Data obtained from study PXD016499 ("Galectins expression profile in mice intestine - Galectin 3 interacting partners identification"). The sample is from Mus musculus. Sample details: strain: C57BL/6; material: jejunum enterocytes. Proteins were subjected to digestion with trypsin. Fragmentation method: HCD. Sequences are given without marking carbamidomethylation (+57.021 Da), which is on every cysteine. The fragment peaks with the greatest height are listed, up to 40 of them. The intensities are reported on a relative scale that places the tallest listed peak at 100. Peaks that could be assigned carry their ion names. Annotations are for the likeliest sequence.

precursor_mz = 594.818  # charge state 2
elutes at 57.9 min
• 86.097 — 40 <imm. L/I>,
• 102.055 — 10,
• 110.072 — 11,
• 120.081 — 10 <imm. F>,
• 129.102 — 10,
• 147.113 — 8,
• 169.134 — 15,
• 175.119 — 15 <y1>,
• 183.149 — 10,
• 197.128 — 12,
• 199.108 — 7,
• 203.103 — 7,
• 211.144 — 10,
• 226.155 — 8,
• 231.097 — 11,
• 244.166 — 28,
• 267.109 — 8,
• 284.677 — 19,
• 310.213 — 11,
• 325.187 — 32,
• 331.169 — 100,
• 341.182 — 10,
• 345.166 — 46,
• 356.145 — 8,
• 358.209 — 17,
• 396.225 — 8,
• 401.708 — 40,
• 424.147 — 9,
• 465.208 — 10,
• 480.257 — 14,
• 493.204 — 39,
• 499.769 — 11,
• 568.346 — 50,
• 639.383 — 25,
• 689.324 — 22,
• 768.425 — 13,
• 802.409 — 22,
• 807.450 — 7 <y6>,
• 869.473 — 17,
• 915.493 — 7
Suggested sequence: [Gln->pyro-Glu]-QGGRPIQFFR (about even, 60%)
Neutral mass: 1187.621 Da